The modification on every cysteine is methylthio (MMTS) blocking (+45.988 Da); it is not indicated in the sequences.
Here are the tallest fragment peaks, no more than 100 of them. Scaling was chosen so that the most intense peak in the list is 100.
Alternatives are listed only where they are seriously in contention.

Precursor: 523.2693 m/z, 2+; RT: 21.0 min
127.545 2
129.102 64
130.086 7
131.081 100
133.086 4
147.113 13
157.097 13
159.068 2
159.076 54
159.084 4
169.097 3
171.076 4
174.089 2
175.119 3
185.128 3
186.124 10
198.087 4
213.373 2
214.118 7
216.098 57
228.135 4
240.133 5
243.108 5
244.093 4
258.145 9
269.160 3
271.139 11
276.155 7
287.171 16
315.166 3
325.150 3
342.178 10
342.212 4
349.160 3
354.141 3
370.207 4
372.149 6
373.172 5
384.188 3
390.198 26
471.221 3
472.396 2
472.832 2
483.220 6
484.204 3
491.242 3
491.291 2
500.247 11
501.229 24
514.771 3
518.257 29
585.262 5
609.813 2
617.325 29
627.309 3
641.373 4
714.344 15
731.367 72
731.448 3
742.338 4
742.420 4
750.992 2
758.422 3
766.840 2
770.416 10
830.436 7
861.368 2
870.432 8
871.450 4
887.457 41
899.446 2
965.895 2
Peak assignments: y1 (147.113), y2 (276.155), y3 (390.198), y4 (518.257), y5 (617.325), y6 (731.367), y7 (830.436), y8 (887.457), b2 (159.076), b3 (216.098), b4 (315.166), y1-H2O (129.102), y1-NH3 (130.086), y2-H2O (258.145), y3-NH3 (373.172), y4-H2O (500.247), y4-NH3 (501.229), y6-NH3 (714.344), y8-NH3 (870.432), b3-H2O (198.087), a2 (131.081), a4 (287.171), int GV (157.097), int VN-CO (186.124), int VN (214.118), int VQ (228.135), int QN (243.108), int NE (244.093), int GVN (271.139), int NVQ (342.178), int QNE-H2O (354.141), int GVNV (370.207), int QNE (372.149), int VQNE (471.221)
Rank 1: SAGVNVQNEK (confidence 0.90)
Modifications: none
Monoisotopic mass: 1044.5200 Da
Mass error: +3.9 ppm
Explained intensity: 85%
Protein match: Rubisco LSMT substrate-binding domain-containing protein (AXG93_4876s1110, A0A176WC59)
Neutral mass: 1044.524 Da
Residues the ladder does not order: S1-A2

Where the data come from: Sample source (organism): Marchantia polymorpha. The proteins were cleaved with trypsin. MS instrument: Orbitrap Exploris 480 | fragmentation: HCD.